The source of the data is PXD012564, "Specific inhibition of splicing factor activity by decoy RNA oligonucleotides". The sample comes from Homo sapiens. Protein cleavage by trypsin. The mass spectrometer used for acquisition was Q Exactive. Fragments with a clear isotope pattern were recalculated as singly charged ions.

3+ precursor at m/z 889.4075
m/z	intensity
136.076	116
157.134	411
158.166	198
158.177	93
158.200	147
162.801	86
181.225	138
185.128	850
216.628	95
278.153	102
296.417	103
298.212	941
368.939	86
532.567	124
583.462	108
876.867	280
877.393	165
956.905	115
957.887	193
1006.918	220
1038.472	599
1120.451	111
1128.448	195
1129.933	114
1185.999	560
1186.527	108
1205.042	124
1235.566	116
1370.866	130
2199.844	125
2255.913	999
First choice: ALLIDEVC(cam)C(cam)QNDGPHSALYTMMK (0.90)
Elemental formula: C112H180N30O37S4
Precursor error: -0.1 ppm
Share of listed intensity explained: 53%
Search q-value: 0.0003
Species: Homo sapiens
Residues the ladder does not order: A1-L2, D5-V7, C9-M21, M22-K23
Peaks accounted for: Imm-Y = 136.076, a2 = 157.134, b2 = 185.128, y2 = 278.153, b3 = 298.212, y15++ = 876.867, y16++ = 956.905, y19++ = 1128.448, b21-NH3++ = 1186.527, y19 = 2255.913